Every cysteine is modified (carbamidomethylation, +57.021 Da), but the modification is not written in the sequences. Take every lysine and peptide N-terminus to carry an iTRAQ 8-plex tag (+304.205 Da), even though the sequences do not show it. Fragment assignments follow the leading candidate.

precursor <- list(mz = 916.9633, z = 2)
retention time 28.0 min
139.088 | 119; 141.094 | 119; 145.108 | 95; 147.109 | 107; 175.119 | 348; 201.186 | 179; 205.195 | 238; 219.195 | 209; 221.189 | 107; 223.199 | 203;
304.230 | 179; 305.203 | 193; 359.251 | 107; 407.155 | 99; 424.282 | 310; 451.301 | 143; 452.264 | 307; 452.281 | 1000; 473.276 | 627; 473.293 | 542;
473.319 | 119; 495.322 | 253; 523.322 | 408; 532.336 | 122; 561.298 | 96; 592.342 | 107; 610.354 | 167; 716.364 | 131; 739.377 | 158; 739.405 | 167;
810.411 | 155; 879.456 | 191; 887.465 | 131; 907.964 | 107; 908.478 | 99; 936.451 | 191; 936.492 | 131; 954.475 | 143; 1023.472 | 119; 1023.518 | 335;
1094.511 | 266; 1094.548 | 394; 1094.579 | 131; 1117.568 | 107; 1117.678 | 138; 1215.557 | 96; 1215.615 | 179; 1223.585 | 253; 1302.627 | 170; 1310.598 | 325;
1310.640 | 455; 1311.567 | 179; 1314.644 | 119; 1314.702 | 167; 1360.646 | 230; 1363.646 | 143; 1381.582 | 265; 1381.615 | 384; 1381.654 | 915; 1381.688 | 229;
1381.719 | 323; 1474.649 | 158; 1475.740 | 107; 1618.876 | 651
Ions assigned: b1 at 452.281, y4 at 473.276, b2 at 523.322, y13 at 1381.615, y1 at 175.119, y12 at 1310.598, a1 at 424.282, y10 at 1094.511, a2 at 495.322, y11 at 1223.585, b10 at 1360.646, b6-H2O at 879.456, y8 at 936.451, b3 at 610.354, b4 at 739.405, b11 at 1474.649, y13-H2O at 1363.646, b7 at 954.475, y6 at 716.364, y9 at 1023.472, b3-H2O at 592.342, prec-H2O++ at 907.964, b8 at 1117.568, int YQD at 407.155
Hits:
- FASEASGYQDNIAR (99%)
PTMs: only the fixed ones
Formula: C72[13C]7H121N22[15N]O27
Precursor mass error: +6.2 ppm
Intensity explained: 42%
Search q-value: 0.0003
From protein: Desmin (DES, A0ABI7XZW9)
Protein's organism: Felis catus
Order not shown by the fragments: Q9-D10, I12-A13

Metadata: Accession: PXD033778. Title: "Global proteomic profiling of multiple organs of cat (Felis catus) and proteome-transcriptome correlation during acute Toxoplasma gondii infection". Source species: Felis catus. Conditions of this sample: time: 7 days post-infection. The digesting enzyme was trypsin. The data come from TripleTOF 5600.